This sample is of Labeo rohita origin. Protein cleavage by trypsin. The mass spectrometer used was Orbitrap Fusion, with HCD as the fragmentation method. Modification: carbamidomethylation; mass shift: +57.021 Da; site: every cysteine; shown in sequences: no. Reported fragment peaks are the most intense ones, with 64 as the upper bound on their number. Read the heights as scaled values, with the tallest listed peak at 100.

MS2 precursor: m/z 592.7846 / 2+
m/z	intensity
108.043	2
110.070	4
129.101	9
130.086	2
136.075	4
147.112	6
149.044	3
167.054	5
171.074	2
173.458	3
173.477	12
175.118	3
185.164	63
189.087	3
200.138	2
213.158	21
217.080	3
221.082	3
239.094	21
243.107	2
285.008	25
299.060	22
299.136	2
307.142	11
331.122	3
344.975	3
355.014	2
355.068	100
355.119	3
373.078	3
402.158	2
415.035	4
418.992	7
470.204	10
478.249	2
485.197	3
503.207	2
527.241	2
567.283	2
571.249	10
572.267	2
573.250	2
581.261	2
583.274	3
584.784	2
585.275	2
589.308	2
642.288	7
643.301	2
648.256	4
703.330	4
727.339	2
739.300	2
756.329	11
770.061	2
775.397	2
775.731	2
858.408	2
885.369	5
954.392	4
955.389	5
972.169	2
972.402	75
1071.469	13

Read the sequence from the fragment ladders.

Precursor m/z 592.7846, charge 2+, neutral mass 1183.555 Da.

From a start of water plus a proton (19.018), the y ions read from the C-terminal end:
y1 147.112: +128.094 = K
y2 307.142: +160.030 = C(+57.02)
y3 470.204: +163.062 = Y
y4 571.249: +101.045 = T
y5 642.288: +71.039 = A
y6 756.329: +114.041 = N
y7 885.369: +129.040 = E
y8 972.402: +87.033 = S
y9 1071.469: +99.067 = V
MH+ minus the last y ion: 113.09 = L/I

The peptide assignment is IVSENATYCK, for which the calculated mass is 1183.554 Da. Telling L from I takes more than these masses.

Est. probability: 99%
Annotated peaks:
y1-H2O 129.101
y1-NH3 130.086
immonium Y 136.075
y1 147.112
a2 185.164
internal SE-CO 189.087
b2 213.158
internal SE 217.080
y2 307.142
internal SEN 331.122
internal SENA 402.158
y3 470.204
y4 571.249
y5 642.288
y6-NH3 739.300
y6 756.329
y7 885.369
y8-H2O 954.392
y8-H2O 13C 955.389
y8 972.402
y9 1071.469